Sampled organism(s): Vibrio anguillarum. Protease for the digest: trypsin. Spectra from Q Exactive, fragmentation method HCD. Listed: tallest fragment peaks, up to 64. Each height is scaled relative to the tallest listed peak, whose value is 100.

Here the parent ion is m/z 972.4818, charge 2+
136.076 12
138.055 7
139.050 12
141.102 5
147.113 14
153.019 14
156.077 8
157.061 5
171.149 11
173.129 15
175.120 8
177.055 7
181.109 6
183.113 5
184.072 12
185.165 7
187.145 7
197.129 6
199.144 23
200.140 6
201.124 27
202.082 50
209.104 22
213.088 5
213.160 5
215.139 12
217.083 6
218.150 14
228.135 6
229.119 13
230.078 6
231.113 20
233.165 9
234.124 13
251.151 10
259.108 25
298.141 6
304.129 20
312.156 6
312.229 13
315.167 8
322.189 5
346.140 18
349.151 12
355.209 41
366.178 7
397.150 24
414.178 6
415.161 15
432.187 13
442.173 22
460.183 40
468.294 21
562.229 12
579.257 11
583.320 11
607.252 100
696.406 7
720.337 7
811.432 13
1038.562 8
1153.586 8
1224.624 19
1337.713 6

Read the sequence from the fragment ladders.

Precursor record: m/z 972.4818 | charge 2+ | neutral mass 1942.949 Da.

Series: y; read from: C-terminus; start: water plus a proton (19.018):
y1 147.113: +128.095 = K
y2 218.150: +71.037 = A
y3 355.209: +137.059 = H
y4 468.294: +113.085 = L/I
y5 583.320: +115.026 = D
y6 696.406: +113.086 = L/I
y7 811.432: +115.026 = D
y9 1038.562: +227.130 = a gap that may be A + R, or L/I + N, or Q + V (this step gives no order)
y10 1153.586: +115.024 = D
y11 1224.624: +71.038 = A
y12 1337.713: +113.089 = L/I
Delta (MH+ - last y): 606.24 = a stretch of undetermined residues

In the b series, reading runs from the N-terminus and begins at a proton (1.007):
b2 259.108: +258.101 = a mass that would fit E + E
b3 346.140: +87.032 = S
b4 460.183: +114.043 = N
b5 607.252: +147.069 = F
b6 720.337: +113.085 = L/I

These singly charged ions give only part of the sequence: [258.101]SNFLAD[227.130]DLDLHAK. L is written for L/I.

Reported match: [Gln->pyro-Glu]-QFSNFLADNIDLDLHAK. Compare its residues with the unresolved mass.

[Gln->pyro-Glu]-QF weighs 258.100, for the gap of 258.101.
NI weighs 227.127, for the gap of 227.130.
The whole peptide comes to 1942.942 Da, against 1942.949 measured.

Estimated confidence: secure
Assignments: 607.252 -> b5 | 202.082 -> int. SN | 355.209 -> y3 | 460.183 -> b4 | 201.124 -> y2-NH3 | 259.108 -> b2 | 442.173 -> b4-H2O | 209.104 -> int. HA | 468.294 -> y4 | 231.113 -> a2 | 1224.624 -> y11 | 346.140 -> b3 | 218.150 -> y2 | 147.113 -> y1 | 432.187 -> a4 | 229.119 -> int. ID | 811.432 -> y7 | 184.072 -> int. SN-H2O | 349.151 -> int. FSN | 579.257 -> a5 | 583.320 -> y5 | 251.151 -> int. LH | 1153.586 -> y10 | 1038.562 -> y9 | 366.178 -> int. DLH | 720.337 -> b6 | 696.406 -> y6 | 228.135 -> int. NI | 181.109 -> int. HA-CO | 1337.713 -> y12 | 230.078 -> int. DN | 200.140 -> y2-H2O | 322.189 -> int. LHA